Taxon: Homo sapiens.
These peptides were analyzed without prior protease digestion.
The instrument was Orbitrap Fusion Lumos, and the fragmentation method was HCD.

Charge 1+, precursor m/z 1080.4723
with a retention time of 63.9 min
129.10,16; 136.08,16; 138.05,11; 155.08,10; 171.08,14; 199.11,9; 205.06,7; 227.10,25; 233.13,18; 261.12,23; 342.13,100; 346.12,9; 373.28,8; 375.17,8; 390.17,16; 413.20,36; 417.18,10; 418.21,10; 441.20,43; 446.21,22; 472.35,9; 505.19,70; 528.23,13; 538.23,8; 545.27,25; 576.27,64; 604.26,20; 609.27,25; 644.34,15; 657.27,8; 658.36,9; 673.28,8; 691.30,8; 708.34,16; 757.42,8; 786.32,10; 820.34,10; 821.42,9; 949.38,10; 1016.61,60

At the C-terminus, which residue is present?
That is leucine or isoleucine (L/I).

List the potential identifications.
YPEDVSEEL - 99%

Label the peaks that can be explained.
261.12 b2; 390.17 b3; 505.19 b4; 604.26 b5; 691.30 b6; 820.34 b7; 949.38 b8; 673.28 b6-H2O; 233.13 a2; 576.27 a5; 342.13 internal PED; 346.12 internal SEE; 441.20 internal PEDV; 528.23 internal PEDVS; 657.27 internal PEDVSE; 136.08 imm Y

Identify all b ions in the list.
b2, b3, b4, b5, b6, b7 and b8.

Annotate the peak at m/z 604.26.
Identity of m/z 604.26: b5 - the first 5 residues (YPEDV), charge 1+.

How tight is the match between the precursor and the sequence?
Calc. m/z 1080.4732, error -0.8 ppm.

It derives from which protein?
Moesin (MSN, P26038), residues 85 to 93.